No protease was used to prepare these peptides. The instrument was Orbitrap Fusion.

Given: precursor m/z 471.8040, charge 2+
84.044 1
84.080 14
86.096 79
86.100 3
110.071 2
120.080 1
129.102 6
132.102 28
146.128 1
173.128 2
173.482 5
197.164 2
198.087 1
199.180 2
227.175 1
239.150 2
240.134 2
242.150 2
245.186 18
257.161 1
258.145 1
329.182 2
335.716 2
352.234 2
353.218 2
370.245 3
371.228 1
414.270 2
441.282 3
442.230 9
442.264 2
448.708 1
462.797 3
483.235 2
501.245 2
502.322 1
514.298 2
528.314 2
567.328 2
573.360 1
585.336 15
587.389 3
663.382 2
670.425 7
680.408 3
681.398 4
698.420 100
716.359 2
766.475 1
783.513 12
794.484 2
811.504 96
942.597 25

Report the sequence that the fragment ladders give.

Neutral mass 941.593 Da (precursor m/z 471.8040, 2+).

With water plus a proton (19.018) as the starting point, the y ladder from the C-terminus reads:
y1 132.102: +113.084 = L/I
y2 245.186: +113.084 = L/I
y ion 502.322: +257.136 = possibly A + W, or E + K, or R + T (order not shown)
y ion 573.360: +71.038 = A
Gap between the last y ion and the whole peptide (MH+): 369.24 = a stretch of undetermined residues

b-ion ladder, read starting at the N-terminus, from a single proton (1.007):
b2 257.161: +256.154 = possibly K + Q (order not shown)
b3 370.245: +113.084 = L/I
b4 441.282: +71.037 = A
b5 528.314: +87.032 = S
b6 585.336: +57.022 = G
b7 698.420: +113.084 = L/I
b8 811.504: +113.084 = L/I
What is left from the last b ion to MH+ less water: 113.09 = L/I

Combined: (256.154 Da)LASGLLL. These steps give only the mass of each gap. L stands for leucine or isoleucine, which have the same mass.

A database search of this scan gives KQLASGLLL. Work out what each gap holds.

KQ accounts for the 256.154 gap (calc. 256.154).
Calculated mass 941.591 Da; observed 941.593 Da.

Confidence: confident
Peak labels:
132.102 → y1
245.186 → y2
502.322 → y5
573.360 → y6
257.161 → b2
370.245 → b3
441.282 → b4
528.314 → b5
585.336 → b6
698.420 → b7
811.504 → b8
227.175 → y2-18
239.150 → b2-18
240.134 → b2-17
352.234 → b3-18
353.218 → b3-17
567.328 → b6-18
680.408 → b7-18
681.398 → b7-17
794.484 → b8-17
670.425 → a7
783.513 → a8
462.797 → prec-18^2
942.597 → prec
242.150 → internal-QL
258.145 → internal-SGL
329.182 → internal-LASG
371.228 → internal-SGLL
84.044 → Imm-Q-17
84.080 → Imm-K-17
86.096 → Imm-L/I